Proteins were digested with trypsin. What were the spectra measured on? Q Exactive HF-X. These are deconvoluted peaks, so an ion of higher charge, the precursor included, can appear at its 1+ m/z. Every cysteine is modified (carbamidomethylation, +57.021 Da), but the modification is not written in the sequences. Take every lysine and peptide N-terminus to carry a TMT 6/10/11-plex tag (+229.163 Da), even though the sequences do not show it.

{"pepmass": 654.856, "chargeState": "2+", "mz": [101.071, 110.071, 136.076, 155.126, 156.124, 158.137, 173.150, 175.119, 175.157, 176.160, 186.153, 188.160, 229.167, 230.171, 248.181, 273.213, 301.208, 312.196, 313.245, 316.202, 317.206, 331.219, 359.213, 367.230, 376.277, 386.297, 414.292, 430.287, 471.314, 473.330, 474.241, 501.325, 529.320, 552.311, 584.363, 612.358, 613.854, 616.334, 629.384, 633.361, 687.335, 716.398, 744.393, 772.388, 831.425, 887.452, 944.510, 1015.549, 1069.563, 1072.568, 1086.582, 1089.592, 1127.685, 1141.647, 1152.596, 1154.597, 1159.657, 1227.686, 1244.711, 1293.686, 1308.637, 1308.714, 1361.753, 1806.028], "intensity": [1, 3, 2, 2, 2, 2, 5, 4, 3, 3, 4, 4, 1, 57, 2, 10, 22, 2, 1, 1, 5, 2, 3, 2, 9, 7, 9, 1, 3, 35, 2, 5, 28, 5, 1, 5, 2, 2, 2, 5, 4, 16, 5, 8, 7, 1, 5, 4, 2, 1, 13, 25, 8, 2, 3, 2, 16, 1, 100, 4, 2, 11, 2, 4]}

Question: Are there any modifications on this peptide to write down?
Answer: Yes, the following: oxidation on M4.

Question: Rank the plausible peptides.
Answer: AIDM(ox)CPK
Chance of being right: 99%

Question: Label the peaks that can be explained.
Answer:
  230.171 intact tag
  273.213 a(1)
  301.208 b(1)
  376.277 y(1)
  386.297 a(2)
  414.292 b(2)
  473.330 y(2)
  501.325 a(3)
  529.320 b(3)
  612.358 b(4)-CH4SO
  616.334 y(3)-NH3
  633.361 y(3)
  716.398 y(4)-CH4SO
  772.388 b(5)-CH4SO
  831.425 y(5)-CH4SO
  944.510 y(6)-CH4SO
  1308.714 prec

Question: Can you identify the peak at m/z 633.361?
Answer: The peak at m/z 633.361 comes from y(3), that is, the last 3 residues (CPK), charge 1+.